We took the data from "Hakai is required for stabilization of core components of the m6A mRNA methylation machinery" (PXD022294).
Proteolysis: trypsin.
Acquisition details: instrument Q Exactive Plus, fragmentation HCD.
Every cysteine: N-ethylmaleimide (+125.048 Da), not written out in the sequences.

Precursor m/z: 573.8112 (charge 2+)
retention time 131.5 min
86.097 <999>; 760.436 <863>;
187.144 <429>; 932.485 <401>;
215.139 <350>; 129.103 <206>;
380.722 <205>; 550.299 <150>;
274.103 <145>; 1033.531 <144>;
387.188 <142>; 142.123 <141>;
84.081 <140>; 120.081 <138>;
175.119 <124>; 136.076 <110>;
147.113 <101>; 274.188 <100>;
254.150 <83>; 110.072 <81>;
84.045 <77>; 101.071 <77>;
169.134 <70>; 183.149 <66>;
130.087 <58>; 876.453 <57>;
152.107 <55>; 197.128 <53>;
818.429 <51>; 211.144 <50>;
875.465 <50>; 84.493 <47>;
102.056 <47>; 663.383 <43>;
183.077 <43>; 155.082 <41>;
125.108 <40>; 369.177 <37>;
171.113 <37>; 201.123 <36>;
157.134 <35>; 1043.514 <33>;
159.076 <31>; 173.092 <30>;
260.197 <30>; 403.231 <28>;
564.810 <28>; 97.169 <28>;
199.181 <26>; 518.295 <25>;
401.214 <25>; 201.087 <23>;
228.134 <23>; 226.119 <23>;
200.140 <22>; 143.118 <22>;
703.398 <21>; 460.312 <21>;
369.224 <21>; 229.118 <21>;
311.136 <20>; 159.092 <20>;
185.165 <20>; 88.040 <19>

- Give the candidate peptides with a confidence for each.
  LTGDPIFEVR - 99%

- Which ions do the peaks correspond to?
  86.097  imm. L/I
760.436  y(6)
187.144  a(2)
932.485  y(8)
215.139  b(2)
380.722  y(6)(2+)
550.299  y(4)
274.103  int(TGD)
1033.531  y(9)
387.188  b(4)
120.081  imm. F
175.119  y(1)
274.188  y(2)
254.150  b(3)-18
84.045  imm. E-18
183.149  int(PI-28)
197.128  b(2)-18
211.144  int(PI)
875.465  y(7)
102.056  imm. E
663.383  y(5)
369.177  b(4)-18
201.123  int(EV-28)
159.076  int(TG)
403.231  y(3)
564.810  precursor-18(2+)
229.118  int(EV)
88.040  imm. D

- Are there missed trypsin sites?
  No site was missed.